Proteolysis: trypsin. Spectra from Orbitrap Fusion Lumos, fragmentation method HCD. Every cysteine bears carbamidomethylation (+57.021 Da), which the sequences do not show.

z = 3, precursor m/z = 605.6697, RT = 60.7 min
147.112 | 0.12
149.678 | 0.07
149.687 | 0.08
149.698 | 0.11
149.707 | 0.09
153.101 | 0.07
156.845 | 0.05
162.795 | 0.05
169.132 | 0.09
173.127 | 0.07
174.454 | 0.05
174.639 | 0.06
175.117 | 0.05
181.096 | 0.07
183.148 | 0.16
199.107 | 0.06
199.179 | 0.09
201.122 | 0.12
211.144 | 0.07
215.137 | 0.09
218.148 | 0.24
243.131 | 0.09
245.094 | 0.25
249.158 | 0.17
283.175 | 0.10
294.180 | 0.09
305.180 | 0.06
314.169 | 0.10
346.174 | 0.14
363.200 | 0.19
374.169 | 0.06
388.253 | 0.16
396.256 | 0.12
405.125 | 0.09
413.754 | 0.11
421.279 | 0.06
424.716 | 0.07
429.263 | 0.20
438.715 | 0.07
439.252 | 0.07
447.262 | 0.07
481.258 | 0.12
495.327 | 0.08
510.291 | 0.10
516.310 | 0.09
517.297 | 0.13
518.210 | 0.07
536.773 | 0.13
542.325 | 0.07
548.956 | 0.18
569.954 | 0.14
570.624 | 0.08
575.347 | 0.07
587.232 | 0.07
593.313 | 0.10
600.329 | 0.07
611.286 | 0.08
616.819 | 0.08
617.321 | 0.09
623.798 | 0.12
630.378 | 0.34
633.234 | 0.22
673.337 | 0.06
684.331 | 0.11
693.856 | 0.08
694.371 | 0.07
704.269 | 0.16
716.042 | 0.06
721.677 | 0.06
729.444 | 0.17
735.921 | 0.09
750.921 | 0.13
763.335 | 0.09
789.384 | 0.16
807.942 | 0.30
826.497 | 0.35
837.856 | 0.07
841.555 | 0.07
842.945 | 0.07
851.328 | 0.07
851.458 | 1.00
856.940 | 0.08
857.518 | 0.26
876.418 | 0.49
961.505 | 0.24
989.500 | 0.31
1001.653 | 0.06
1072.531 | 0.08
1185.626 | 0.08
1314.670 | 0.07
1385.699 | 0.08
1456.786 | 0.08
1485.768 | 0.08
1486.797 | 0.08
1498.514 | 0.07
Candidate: ISNIREM[Dioxidation]LPVLEAVAK
Certainty: 85%
Molecular formula: C79H139N21O25S
Precursor error: -5.4 ppm
Explained intensity: 42%
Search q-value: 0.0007
Measured neutral mass: 1813.987 Da
Annotation: 147.112 [y1]; 218.148 [y2]; 388.253 [y4]; 517.297 [y5]; 630.378 [y6]; 729.444 [y7]; 826.497 [y8]; 413.754 [y8²⁺]; 750.921 [y13²⁺]; 807.942 [y14²⁺]; 851.458 [y15²⁺]; 201.122 [b2]; 876.418 [b7]; 438.715 [b7²⁺]; 989.500 [b8]; 1185.626 [b10]; 593.313 [b10²⁺]; 842.945 [y15-NH3²⁺]; 173.127 [a2]; 961.505 [a8]; 314.169 [internal LEA]; 374.169 [internal M[Dioxidation]LP]; 439.252 [internal PVLE]; 510.291 [internal PVLEA]